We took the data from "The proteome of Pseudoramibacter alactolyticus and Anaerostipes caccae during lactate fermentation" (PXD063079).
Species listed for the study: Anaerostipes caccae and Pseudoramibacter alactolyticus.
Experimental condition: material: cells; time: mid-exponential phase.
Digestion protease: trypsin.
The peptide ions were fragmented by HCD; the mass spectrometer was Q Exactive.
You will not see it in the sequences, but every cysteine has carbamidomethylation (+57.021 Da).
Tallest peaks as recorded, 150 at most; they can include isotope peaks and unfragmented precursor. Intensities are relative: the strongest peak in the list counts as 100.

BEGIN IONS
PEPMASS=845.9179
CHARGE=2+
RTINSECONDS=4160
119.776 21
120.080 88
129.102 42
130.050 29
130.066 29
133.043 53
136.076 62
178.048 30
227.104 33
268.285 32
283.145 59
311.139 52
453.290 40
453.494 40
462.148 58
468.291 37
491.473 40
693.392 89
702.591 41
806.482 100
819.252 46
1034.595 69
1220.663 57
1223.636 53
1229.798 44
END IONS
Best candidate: YFCWDILGTQLFK, 0.90
Calculated mass: 1689.8225 Da | Error: -0.7 ppm | Intensity explained: 54% | Backbone bonds with an ion: 5 of 12 | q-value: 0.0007 | Source protein: Uncharacterized protein (ANACAC_00201, B0M999) | Position in protein: 270-282 | Residues the ladder does not order: Y1-F2, D5-I6, G8-K13
Peaks accounted for:
693.39,y6
806.48,y7
1034.60,y9
1220.66,y10
311.14,b2
129.10,y1-H2O
283.15,a2
120.08,imm(F)
133.04,imm(C(cam))
136.08,imm(Y)